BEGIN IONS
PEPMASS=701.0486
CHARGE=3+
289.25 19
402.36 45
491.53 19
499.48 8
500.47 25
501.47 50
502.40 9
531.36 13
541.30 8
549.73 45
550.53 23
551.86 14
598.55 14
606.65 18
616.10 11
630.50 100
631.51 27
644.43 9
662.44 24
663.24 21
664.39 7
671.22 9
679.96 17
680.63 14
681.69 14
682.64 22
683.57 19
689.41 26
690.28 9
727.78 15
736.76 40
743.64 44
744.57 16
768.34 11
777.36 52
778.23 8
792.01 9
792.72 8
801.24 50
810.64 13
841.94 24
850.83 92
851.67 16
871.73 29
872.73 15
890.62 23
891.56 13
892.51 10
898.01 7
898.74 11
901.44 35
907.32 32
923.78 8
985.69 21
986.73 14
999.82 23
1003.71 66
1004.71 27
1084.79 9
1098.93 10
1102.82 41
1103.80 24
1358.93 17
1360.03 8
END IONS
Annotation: 289.25: y2 | 501.47: y4 | 630.50: y5 | 743.64: y6 | 871.73: y7 | 999.82: y8 | 500.47: y8²⁺ | 1098.93: y9 | 549.73: y9²⁺ | 606.65: y10²⁺ | 777.36: y13²⁺ | 901.44: y15²⁺ | 662.44: b6 | 890.62: b8 | 1003.71: b9 | 1102.82: b10 | 551.86: b10²⁺ | 616.10: b11²⁺ | 1358.93: b12 | 679.96: b12²⁺ | 736.76: b13²⁺ | 801.24: b14²⁺ | 907.32: b16²⁺ | 531.36: b5-H2O | 644.43: b6-H2O | 985.69: b9-H2O | 1084.79: b10-H2O | 671.22: b12-H2O²⁺ | 727.78: b13-H2O²⁺ | 898.01: b16-H2O²⁺ | 402.36: b4 or y3 | 850.83: y14²⁺ or b15²⁺ | 631.51: y5 iso1 | 744.57: y6 iso1 | 872.73: y7 iso1 | 891.56: b8 iso1 | 986.73: b9-H2O iso1 | 1004.71: b9 iso1 | 1103.80: b10 iso1 | 1360.03: b12 iso1
Proposed peptides:
1. DGQTFLDLIVQQLEVLNR 0.99
Modified residues: none | Chemical formula: C93H153N25O30 | Calculated mass: 2100.1215 Da | Share of listed intensity explained: 78% | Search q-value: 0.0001 | Precursor neutral mass: 2100.124 Da | Order not fixed by the main ion series: D1-Q3, T4-F5, D7-L8, V15-L16, N17-R18

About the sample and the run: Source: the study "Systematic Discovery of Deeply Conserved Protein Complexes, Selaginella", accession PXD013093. The sample was obtained from Selaginella moellendorffii. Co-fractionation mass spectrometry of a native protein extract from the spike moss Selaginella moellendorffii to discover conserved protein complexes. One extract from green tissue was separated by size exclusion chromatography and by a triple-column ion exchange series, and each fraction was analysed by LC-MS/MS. Sample details: run type: fraction series; material: green tissue; extract: native protein extract, size exclusion chromatography; fraction: SEC fraction 26. Digestion enzyme: trypsin. The mass spectrometer was Orbitrap Fusion Lumos. Fragment m/z values are accurate only to about 0.5.